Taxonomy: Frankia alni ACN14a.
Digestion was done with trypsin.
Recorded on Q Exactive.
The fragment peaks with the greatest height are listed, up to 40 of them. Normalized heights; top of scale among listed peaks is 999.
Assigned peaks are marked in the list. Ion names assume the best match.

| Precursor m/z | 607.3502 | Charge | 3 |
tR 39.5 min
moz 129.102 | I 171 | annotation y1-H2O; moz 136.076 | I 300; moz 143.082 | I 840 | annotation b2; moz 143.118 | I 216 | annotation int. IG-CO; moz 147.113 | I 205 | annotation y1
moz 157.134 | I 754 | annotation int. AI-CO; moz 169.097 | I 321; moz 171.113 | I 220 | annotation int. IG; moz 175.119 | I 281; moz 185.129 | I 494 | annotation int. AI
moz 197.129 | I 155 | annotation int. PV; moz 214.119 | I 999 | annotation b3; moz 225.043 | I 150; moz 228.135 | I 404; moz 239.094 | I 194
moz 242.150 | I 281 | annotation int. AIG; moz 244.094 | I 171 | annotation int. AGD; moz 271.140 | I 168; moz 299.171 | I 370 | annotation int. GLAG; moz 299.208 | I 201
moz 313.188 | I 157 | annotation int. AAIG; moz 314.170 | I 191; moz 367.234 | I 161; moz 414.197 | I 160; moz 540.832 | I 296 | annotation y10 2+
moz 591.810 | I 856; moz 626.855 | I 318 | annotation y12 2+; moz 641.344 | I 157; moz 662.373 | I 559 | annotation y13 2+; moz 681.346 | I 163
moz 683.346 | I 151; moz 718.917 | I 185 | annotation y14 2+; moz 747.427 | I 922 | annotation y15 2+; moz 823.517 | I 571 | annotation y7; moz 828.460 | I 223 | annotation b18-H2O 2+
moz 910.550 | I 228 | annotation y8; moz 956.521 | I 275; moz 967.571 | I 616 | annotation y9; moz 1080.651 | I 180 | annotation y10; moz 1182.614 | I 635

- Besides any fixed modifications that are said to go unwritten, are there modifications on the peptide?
  Negative.

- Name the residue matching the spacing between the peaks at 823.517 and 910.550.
  Spacing 87.033 -> serine (S), residue mass 87.032.

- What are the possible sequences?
  #1 AAAIGLAGDLGSPQRPVVK | near certain

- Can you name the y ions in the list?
  y1, y7, y8, y9, y10, y12, y13, y14 and y15.

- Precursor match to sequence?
  The theoretical m/z is 607.3511, which gives an error of -1.5 ppm.

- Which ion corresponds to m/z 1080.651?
  Ion y10 is the peak at m/z 1080.651: the last 10 residues (LGSPQRPVVK), charge 1+.

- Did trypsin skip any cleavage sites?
  Missed cleavages: none.